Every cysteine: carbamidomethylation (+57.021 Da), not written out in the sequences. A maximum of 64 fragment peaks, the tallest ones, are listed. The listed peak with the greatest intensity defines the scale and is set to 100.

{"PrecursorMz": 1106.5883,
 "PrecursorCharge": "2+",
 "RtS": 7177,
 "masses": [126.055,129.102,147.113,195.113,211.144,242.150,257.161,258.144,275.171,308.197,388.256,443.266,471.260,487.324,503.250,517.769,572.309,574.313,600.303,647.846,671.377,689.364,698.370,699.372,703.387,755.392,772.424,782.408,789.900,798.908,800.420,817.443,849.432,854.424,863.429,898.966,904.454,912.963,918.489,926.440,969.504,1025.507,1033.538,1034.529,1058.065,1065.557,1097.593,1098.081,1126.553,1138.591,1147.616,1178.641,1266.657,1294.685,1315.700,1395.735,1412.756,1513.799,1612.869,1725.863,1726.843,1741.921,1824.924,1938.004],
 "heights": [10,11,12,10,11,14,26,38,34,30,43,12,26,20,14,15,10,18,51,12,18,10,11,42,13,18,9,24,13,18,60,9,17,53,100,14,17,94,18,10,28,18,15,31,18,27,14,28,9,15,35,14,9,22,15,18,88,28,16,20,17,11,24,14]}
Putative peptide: PPLYEVTPHLFTNSEVIQK (prob. 99%)
Mods: none; Chemical formula: C103H158N24O30; Mass error: +2.0 ppm; Intensity explained: 90%; Backbone bonds with an ion: 18 of 18; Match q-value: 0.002; Termini: one end was not made by the enzyme
Peak labels:
- 129.102: y1-H2O
- 147.113: y1
- 195.113: b2
- 211.144: int. PL
- 242.150: int. IQ
- 257.161: y2-H2O
- 258.144: y2-NH3
- 275.171: y2
- 308.197: b3
- 388.256: y3
- 443.266: a4
- 471.260: b4
- 487.324: y4
- 503.250: int. PLYE
- 517.769: b9²⁺
- 572.309: a5
- 574.313: b10²⁺
- 600.303: b5
- 647.846: b11²⁺
- 671.377: a6
- 689.364: b12-H2O²⁺
- 698.370: b12²⁺
- 699.372: b6
- 755.392: b13²⁺
- 772.424: a7
- 782.408: b7-H2O
- 789.900: b14-H2O²⁺
- 798.908: b14²⁺
- 800.420: b7
- 817.443: y7
- 854.424: b15-H2O²⁺
- 863.429: b15²⁺
- 904.454: b16-NH3²⁺
- 912.963: b16²⁺
- 918.489: y8
- 969.504: b17²⁺
- 1033.538: b18²⁺
- 1034.529: b9
- 1058.065: y18²⁺
- 1065.557: y9
- 1098.081: p-NH3²⁺
- 1147.616: b10
- 1178.641: y10
- 1294.685: b11
- 1315.700: y11
- 1395.735: b12
- 1412.756: y12
- 1513.799: y13
- 1612.869: y14
- 1725.863: b15
- 1741.921: y15
- 1824.924: b16
- 1938.004: b17

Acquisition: Cleavage enzyme: trypsin. MS used: Q Exactive HF.